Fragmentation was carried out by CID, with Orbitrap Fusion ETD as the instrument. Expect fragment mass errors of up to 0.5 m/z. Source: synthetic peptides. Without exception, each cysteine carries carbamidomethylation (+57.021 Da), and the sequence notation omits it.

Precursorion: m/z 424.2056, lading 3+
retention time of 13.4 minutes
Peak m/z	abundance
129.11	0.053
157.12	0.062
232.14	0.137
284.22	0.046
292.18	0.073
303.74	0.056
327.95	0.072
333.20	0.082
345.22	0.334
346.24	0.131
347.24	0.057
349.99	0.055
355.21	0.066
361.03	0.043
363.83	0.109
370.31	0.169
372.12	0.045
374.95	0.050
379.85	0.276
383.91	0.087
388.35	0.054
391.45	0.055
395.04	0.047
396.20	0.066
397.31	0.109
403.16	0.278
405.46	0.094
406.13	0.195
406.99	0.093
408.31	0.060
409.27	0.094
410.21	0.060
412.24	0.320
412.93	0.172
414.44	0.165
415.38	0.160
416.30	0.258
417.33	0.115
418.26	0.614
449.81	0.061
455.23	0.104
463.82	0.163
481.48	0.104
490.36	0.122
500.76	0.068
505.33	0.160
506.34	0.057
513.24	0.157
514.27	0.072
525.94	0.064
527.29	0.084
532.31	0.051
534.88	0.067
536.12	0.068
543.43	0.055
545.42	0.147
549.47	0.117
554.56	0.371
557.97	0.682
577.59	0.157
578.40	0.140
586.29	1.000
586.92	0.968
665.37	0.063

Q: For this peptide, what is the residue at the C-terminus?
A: It is arginine (R).

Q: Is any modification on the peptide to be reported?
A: Yes, the peptide is modified: oxidation on M4.

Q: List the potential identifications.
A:
1. VGNM(ox)HGNEALGR (99%)

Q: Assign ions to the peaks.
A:
  586.29 y11++
  557.97 y10++
  345.22 y3+
  416.30 y4+
  463.82 b9++
  545.42 y5+
  232.14 y2+
  363.83 b7++
  527.29 y5-H2O+ or a5+
  500.76 y9++
  129.11 a2+

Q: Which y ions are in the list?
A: y2, y3, y4, y5, y9, y10 and y11.

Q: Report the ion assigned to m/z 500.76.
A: The identity of the m/z 500.76 peak is y9++: the last 9 residues (MHGNEALGR), charge 2+.

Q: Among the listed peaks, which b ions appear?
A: b7 and b9.